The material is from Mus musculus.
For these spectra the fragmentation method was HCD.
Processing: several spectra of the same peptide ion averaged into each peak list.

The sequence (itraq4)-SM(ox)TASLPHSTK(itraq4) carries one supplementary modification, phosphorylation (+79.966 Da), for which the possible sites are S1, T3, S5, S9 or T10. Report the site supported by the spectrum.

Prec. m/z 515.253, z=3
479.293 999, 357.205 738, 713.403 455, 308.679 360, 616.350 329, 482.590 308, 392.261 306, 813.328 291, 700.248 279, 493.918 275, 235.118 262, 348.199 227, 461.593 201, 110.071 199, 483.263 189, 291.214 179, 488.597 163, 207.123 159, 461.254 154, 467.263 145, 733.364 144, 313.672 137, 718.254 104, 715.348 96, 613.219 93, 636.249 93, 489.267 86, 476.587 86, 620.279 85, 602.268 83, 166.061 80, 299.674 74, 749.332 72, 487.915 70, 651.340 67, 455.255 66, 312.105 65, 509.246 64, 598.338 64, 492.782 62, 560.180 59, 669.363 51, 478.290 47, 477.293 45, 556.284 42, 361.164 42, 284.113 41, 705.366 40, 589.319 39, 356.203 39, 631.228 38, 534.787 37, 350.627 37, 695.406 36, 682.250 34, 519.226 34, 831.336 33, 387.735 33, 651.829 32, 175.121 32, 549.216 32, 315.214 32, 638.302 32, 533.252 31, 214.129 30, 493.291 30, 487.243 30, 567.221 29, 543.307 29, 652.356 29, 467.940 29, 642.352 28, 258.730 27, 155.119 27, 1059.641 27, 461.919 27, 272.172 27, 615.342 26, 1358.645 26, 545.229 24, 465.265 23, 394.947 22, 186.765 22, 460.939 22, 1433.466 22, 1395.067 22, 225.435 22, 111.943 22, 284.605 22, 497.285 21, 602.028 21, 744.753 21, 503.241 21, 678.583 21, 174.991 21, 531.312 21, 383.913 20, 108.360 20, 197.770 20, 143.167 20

The answer is S1, corresponding to (itraq4)-S(ph)M(ox)TASLPHSTK(itraq4). The assignment to S1 agrees with b1+ at 312.105 and y9++ at 543.307, while the assignment to T3 does not. S1 accounts for b1+ at 312.105, y8++ at 492.782 and b3+ at 560.180, which S5 cannot do. The observation of y5++ at 357.205, y3+ at 479.293 and y5+ at 713.403 is consistent with S1 and inconsistent with S9.

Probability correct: 0.99
Fragment annotation:
* 110.071 = imm(H)
* 207.123 = internal PH-CO
* 235.118 = internal PH
* 284.113 = a1+
* 291.214 = y1+
* 299.674 = y4-H2O++
* 308.679 = y4++
* 312.105 = b1+
* 348.199 = y5-H2O++
* 357.205 = y5++
* 361.164 = b2-H3PO4+
* 392.261 = y2+
* 479.293 = y3+
* 482.590 = prec-H3PO4+++
* 492.782 = y8++
* 493.291 = y8++ iso1
* 493.918 = prec-CH4SO+++
* 509.246 = prec-H2O+++
* 534.787 = y9-NH3++
* 543.307 = y9++
* 560.180 = b3+
* 567.221 = b4-CH4SO+
* 598.338 = y4-H2O+
* 613.219 = b4-H2O+
* 616.350 = y4+
* 620.279 = b5-H3PO4+
* 631.228 = b4+
* 700.248 = b5-H2O+
* 713.403 = y5+
* 718.254 = b5+
* 733.364 = b6-H3PO4+
* 813.328 = b6-H2O+
* 831.336 = b6+